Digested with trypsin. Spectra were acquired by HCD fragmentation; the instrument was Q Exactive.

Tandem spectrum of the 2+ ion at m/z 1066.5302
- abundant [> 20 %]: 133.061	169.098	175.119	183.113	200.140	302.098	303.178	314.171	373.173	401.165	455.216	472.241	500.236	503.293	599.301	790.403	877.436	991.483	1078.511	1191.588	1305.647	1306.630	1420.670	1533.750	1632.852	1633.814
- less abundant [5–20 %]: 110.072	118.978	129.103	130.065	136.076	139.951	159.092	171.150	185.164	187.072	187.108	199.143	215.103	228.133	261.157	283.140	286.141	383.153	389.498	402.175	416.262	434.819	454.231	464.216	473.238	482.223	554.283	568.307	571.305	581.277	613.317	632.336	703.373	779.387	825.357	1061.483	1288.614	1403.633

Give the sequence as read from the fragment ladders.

Precursor (2+) at m/z 1066.5302: neutral mass 2131.046 Da.

Stepping through the y ions from the C-terminus, beginning from water plus a proton (19.018):
y1 175.119: +156.101 = R
y2 303.178: +128.059 = Q
y3 416.262: +113.084 = L/I
y4 503.293: +87.031 = S
y5 632.336: +129.043 = E
y6 703.373: +71.037 = A
y7 790.403: +87.030 = S
y8 877.436: +87.033 = S
y9 991.483: +114.047 = N
y10 1078.511: +87.028 = S
y11 1191.588: +113.077 = L/I
y12 1305.647: +114.059 = N
y13 1420.670: +115.023 = D
y14 1533.750: +113.080 = L/I
From the last y ion up to MH+: 598.30 = a gap (residues unknown)

b ladder, read from the N-terminal end, beginning with a proton (1.007):
b ion 187.072: +186.065 = a gap consistent with W, or A + D, or E + G
b ion 302.098: +115.026 = D
b ion 401.165: +99.067 = V
b ion 500.236: +99.071 = V
b ion 599.301: +99.065 = V

Partial sequence: [gap 186.065]DVVVLDNLSNSSAESLQR. L = Leu or Ile.

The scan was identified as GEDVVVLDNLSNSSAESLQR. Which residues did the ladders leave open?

186.065: GE, 186.064 by calculation
The peptide's calculated mass is 2131.039 Da.

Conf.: confident
Peak identities: y1 175.119 | y2 303.178 | y3 416.262 | y4 503.293 | y5 632.336 | y6 703.373 | y7 790.403 | y8 877.436 | y9 991.483 | y10 1078.511 | y11 1191.588 | y12 1305.647 | y13 1420.670 | y14 1533.750 | b2 187.072 | b3 302.098 | b4 401.165 | b5 500.236 | b6 599.301 | y10-NH3 1061.483 | y12-NH3 1288.614 | y13-NH3 1403.633 | b4-H2O 383.153 | b5-H2O 482.223 | a4 373.173 | a5 472.241 | a6 571.305 | VV-CO internal 171.150 | DV-CO internal 187.108 | VV internal 199.143 | NL-CO internal 200.140 | DV internal 215.103 | NL internal 228.133 | DVV internal 314.171